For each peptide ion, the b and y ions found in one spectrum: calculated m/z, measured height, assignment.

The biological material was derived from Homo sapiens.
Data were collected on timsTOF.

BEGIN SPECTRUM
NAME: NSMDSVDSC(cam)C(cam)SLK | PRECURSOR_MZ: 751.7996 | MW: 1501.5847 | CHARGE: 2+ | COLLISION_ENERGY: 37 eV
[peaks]
[333.123, 41] (b(3)),[347.229, 24] (y(3)),[448.150, 31] (b(4)),[507.260, 28] (y(4)),[535.182, 36] (b(5)),[634.250, 32] (b(6)),[667.290, 22] (y(5)),[754.322, 43] (y(6))
[869.349, 100] (y(7)),[968.418, 29] (y(8)),[1055.450, 37] (y(9)),[1170.477, 12] (y(10)),[1301.517, 26] (y(11))
END SPECTRUM

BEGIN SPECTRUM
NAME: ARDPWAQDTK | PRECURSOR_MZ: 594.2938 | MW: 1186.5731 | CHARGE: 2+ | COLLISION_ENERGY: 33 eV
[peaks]
[228.146, 79] (b(2)),[248.160, 80] (y(2)),[343.172, 62] (b(3)),[363.187, 100] (y(3)),[491.246, 46] (y(4)),[562.283, 59] (y(5)),[626.305, 50] (b(5)),[697.342, 42] (b(6))
[748.362, 89] (y(6)),[825.400, 69] (b(7)),[845.415, 61] (y(7)),[940.427, 96] (b(8)),[1041.475, 39] (b(9))
END SPECTRUM

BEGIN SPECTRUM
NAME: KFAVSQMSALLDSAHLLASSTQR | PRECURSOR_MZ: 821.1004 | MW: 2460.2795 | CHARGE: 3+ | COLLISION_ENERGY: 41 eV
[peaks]
[331.187, 42] (b(6)^2),[404.225, 37] (y(3)),[446.276, 34] (b(4)),[506.780, 82] (y(9)^2),[533.308, 26] (b(5)),[578.289, 31] (y(5)),[588.826, 22] (b(11)^2),[643.328, 46] (y(12)^2)
[649.326, 49] (y(6)),[756.412, 46] (y(14)^2),[762.410, 100] (y(7)),[875.495, 15] (y(8)),[879.439, 21] (b(8)),[1008.513, 30] (y(19)^2),[1058.047, 37] (y(20)^2),[1083.591, 21] (y(10))
[1167.099, 34] (y(22)^2),[1285.650, 21] (y(12)),[1398.734, 19] (y(13)),[1449.741, 11] (b(14))
END SPECTRUM

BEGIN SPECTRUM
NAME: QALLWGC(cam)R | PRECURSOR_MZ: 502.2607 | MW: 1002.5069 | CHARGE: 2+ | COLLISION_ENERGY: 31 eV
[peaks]
[313.187, 65] (b(3)),[392.171, 74] (y(3)),[578.250, 100] (y(4)),[691.334, 81] (y(5)),[804.419, 57] (y(6)),[875.456, 8] (y(7))
END SPECTRUM

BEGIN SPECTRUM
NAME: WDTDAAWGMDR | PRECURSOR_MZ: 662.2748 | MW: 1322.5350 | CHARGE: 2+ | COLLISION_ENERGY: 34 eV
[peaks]
[302.114, 70] (b(2)),[478.208, 66] (y(4)),[518.188, 74] (b(4)),[660.262, 64] (b(6)),[664.287, 90] (y(5)),[735.324, 86] (y(6)),[806.361, 80] (y(7)),[921.388, 100] (y(8))
[1022.436, 45] (y(9)),[1137.463, 21] (y(10))
END SPECTRUM

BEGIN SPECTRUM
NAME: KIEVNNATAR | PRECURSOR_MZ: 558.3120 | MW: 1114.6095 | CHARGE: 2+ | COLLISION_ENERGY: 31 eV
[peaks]
[371.229, 51] (b(3)),[418.241, 44] (y(4)),[532.284, 49] (y(5)),[646.327, 39] (y(6)),[698.383, 35] (b(6)),[745.395, 79] (y(7)),[874.438, 73] (y(8)),[987.522, 100] (y(9))
END SPECTRUM

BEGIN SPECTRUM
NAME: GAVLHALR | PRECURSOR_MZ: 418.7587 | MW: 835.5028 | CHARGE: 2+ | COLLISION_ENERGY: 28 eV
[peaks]
[228.134, 34] (b(3)),[288.203, 37] (y(2)),[341.218, 28] (b(4)),[359.240, 32] (y(3)),[478.277, 91] (b(5)),[496.299, 69] (y(4)),[549.314, 32] (b(6)),[609.383, 100] (y(5))
[708.452, 15] (y(6))
END SPECTRUM

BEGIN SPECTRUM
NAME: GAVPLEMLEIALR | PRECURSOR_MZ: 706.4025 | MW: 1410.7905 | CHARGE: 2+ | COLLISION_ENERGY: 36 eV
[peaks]
[288.203, 33] (y(2)),[325.187, 35] (b(4)),[359.240, 17] (y(3)),[438.271, 36] (b(5)),[472.324, 28] (y(4)),[567.314, 18] (b(6)),[601.367, 74] (y(5)),[698.354, 28] (b(7))
[714.451, 92] (y(6)),[845.491, 43] (y(7)),[974.534, 100] (y(8)),[1053.565, 35] (b(10)),[1087.618, 14] (y(9)),[1184.671, 46] (y(10))
END SPECTRUM

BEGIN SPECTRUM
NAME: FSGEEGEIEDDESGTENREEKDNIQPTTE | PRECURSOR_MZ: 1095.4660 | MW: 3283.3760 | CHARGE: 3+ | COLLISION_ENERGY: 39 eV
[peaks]
[447.209, 100] (y(4)),[736.278, 21] (b(7)),[787.376, 47] (y(13)^2),[802.394, 65] (y(7)),[849.362, 58] (b(8)),[978.405, 22] (b(9)),[1093.432, 39] (b(10)),[1096.483, 38] (y(19)^2)
[1208.459, 30] (b(11)),[1218.518, 56] (y(21)^2),[1275.060, 65] (y(22)^2),[1432.613, 38] (y(25)^2)
END SPECTRUM

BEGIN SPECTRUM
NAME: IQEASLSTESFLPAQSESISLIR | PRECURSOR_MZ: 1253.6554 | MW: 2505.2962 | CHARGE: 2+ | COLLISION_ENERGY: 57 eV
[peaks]
[288.203, 66] (y(2)),[442.230, 69] (b(4)),[488.319, 82] (y(4)),[642.346, 76] (b(6)),[688.435, 53] (y(6)),[830.425, 43] (b(8)),[904.510, 39] (y(8)),[1046.500, 34] (b(10))
[1193.568, 49] (b(11)),[1200.658, 100] (y(11)),[1306.652, 81] (b(12)),[1313.742, 49] (y(12)),[1547.843, 41] (y(14))
END SPECTRUM

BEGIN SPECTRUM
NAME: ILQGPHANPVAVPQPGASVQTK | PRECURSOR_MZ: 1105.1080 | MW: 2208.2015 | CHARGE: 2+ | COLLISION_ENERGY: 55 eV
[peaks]
[248.160, 70] (y(2)),[475.287, 99] (y(4)),[562.320, 83] (y(5)),[717.404, 88] (b(7)),[787.431, 31] (y(8)),[831.447, 65] (b(8)),[928.500, 86] (b(9)),[1012.542, 79] (y(10))
[1098.605, 68] (b(11)),[1111.611, 52] (y(11)),[1197.674, 100] (b(12))
END SPECTRUM

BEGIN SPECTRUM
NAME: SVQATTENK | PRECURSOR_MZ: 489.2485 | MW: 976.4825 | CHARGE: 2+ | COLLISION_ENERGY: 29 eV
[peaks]
[487.251, 77] (b(5)),[491.246, 39] (y(4)),[592.294, 57] (y(5)),[663.331, 95] (y(6)),[791.389, 100] (y(7))
END SPECTRUM

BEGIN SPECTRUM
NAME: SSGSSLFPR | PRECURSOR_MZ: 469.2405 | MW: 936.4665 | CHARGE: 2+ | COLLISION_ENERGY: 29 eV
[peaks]
[272.172, 32] (y(2)),[419.240, 64] (y(3)),[532.324, 43] (y(4)),[619.356, 88] (y(5)),[706.388, 78] (y(6)),[763.410, 100] (y(7)),[850.442, 19] (y(8))
END SPECTRUM

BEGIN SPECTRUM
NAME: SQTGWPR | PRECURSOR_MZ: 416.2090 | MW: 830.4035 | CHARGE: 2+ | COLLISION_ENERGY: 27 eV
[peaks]
[216.098, 10] (b(2)),[272.172, 22] (y(2)),[317.146, 25] (b(3)),[458.251, 10] (y(3)),[515.273, 42] (y(4)),[616.320, 100] (y(5))
END SPECTRUM